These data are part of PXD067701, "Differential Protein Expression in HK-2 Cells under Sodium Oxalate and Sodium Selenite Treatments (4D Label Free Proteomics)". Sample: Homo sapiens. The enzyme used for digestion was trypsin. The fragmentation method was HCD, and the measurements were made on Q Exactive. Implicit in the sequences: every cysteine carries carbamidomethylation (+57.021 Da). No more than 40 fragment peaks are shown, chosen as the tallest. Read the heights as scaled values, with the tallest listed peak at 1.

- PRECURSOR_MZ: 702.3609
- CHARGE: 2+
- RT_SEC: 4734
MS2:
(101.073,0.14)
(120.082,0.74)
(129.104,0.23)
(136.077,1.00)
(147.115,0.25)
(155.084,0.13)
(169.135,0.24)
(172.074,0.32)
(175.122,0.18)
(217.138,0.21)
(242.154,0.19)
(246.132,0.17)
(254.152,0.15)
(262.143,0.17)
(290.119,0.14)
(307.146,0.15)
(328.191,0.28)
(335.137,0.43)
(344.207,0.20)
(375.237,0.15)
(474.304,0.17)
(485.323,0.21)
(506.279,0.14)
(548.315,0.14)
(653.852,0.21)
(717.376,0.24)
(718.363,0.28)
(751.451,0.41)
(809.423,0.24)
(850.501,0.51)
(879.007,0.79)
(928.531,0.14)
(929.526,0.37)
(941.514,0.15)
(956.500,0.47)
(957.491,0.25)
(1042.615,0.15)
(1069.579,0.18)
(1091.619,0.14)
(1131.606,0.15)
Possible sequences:
1) GNYLFNFASAATK (0.90)
Chemical formula: C65H94N16O19; Calculated mass: 1402.6881 Da; Precursor mass error: +13.6 ppm; Measured neutral mass: 1402.707 Da; Peptide ends: one end was not made by the enzyme
Annotation:
imm. Y	136.077
imm. F	120.082
y9	956.500
b3	335.137
b2	172.074
y1	147.115
y8	809.423
y1-H2O	129.104
y10	1069.579
a3	307.146
y6	548.315